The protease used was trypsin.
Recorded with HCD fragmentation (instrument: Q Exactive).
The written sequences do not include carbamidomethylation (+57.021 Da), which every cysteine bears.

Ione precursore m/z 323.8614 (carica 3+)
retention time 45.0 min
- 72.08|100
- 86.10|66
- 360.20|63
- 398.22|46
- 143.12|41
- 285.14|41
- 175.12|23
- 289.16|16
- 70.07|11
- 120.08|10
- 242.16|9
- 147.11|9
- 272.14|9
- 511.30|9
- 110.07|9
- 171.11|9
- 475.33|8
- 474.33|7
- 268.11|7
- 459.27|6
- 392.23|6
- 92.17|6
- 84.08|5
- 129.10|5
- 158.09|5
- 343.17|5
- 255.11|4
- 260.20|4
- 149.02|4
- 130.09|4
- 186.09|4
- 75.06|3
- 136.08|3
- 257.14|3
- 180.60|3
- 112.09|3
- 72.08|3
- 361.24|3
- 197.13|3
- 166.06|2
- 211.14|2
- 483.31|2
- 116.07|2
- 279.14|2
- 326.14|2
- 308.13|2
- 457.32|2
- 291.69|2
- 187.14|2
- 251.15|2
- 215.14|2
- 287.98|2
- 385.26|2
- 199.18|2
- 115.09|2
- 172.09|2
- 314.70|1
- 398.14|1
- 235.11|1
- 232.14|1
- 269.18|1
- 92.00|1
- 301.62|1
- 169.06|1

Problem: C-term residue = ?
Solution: Arginine (R)

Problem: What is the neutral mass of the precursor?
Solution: The value is 968.562 Da, the product of (m/z − 1.00728) and 3.

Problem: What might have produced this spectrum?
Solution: FHLLVANR (confidence 0.99)

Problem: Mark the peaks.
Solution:
- imm. V, 72.08
- imm. L/I, 86.10
- imm. H, 110.07
- imm. R-NH3, 112.09
- imm. F, 120.08
- internal-VA-CO, 143.12
- y(1)-NH3, 158.09
- internal-VA, 171.11
- y(3)-NH3²⁺, 172.09
- y(1), 175.12
- y(3)²⁺, 180.60
- internal-AN, 186.09
- internal-HL, 251.15
- a(2), 257.14
- y(2)-NH3, 272.14
- b(2), 285.14
- y(2), 289.16
- y(3)-NH3, 343.17
- y(3), 360.20
- b(3), 398.22
- y(4), 459.27
- a(4), 483.31
- b(4), 511.30